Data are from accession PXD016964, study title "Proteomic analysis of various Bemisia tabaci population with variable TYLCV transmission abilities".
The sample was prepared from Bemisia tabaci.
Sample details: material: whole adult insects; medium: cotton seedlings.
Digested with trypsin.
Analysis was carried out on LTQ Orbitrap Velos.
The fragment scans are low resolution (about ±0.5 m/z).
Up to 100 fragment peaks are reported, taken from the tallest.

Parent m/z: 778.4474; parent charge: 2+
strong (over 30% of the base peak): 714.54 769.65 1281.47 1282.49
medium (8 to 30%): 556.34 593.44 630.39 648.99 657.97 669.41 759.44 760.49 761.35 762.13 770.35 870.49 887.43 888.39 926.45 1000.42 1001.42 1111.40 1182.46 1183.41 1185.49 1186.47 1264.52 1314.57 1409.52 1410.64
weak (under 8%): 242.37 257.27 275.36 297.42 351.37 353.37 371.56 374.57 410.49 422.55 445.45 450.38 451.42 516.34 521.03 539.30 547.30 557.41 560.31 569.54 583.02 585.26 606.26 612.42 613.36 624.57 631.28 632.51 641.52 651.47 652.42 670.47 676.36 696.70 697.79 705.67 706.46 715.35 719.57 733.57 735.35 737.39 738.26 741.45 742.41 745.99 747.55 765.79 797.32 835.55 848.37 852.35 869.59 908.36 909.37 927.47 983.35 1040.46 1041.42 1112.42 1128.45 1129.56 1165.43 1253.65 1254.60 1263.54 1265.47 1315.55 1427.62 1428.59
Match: KLEGQLQENAAVKK (99%)
PTMs: none; Formula: C67H118N20O22; Precursor error: +4.7 ppm; Bonds covered: 13 of 13; Organism: Bemisia tabaci; Observed mass: 1554.880 Da; Order not fixed by the main ion series: none
Peaks accounted for:
  516.34 y5
  630.39 y6
  759.44 y7
  887.43 y8
  1000.42 y9
  1128.45 y10
  1185.49 y11
  593.44 y11 2+
  1314.57 y12
  657.97 y12 2+
  1427.62 y13
  714.54 y13 2+
  556.34 b5
  669.41 b6
  797.32 b7
  926.45 b8
  1040.46 b9
  1111.40 b10
  1182.46 b11
  1281.47 b12
  1409.52 b13
  613.36 y6-NH3
  742.41 y7-NH3
  870.49 y8-NH3
  648.99 y12-H2O 2+
  1410.64 y13-NH3
  539.30 b5-NH3
  908.36 b8-H2O
  1165.43 b11-NH3
  1263.54 b12-H2O
  1264.52 b12-NH3
  769.65 parent-H2O 2+
  770.35 parent-NH3 2+
  557.41 b5 iso1
  631.28 y6 iso1
  670.47 b6 iso1
  888.39 y8 iso1
  927.47 b8 iso1
  1001.42 y9 iso1
  1041.42 b9 iso1
  1112.42 b10 iso1
  1129.56 y10 iso1
  1183.41 b11 iso1
  1186.47 y11 iso1
  1265.47 b12-NH3 iso1
  1282.49 b12 iso1
  1315.55 y12 iso1
  1428.59 y13 iso1